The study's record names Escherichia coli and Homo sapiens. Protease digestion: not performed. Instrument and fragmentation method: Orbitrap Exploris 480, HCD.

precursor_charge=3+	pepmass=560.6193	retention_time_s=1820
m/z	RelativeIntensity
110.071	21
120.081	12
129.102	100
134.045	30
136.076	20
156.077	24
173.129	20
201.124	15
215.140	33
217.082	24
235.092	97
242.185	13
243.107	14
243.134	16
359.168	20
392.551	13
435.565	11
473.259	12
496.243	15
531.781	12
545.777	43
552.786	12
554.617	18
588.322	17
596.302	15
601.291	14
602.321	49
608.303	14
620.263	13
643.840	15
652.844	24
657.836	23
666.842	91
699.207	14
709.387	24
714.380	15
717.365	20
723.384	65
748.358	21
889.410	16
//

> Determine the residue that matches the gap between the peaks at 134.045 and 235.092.
It works out to 101.047, which fits threonine (T) (residue mass 101.048).

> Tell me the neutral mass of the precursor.
First m/z − 1.00728, then × 3: 1678.836 Da.

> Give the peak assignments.
134.045: y1+, 215.140: LT internal, 217.082: y2-H2O+, 235.092: y2+, 243.134: IE internal, 359.168: b3+, 496.243: b9++, 545.777: b10++, 554.617: precursor-H2O+++, 602.321: b11++, 620.263: b6+, 657.836: b12-H2O++, 666.842: b12++, 714.380: b13-H2O++, 723.384: b13++, 748.358: b7+

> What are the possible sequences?
1. RSDSSSKKDVIELTD | 99%

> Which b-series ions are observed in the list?
b3, b6, b7, b9, b10, b11, b12 and b13.

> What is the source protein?
Protein disulfide-isomerase A6 (PDIA6, Q15084, Homo sapiens), residues 153 to 167.

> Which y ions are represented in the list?
y1 and y2.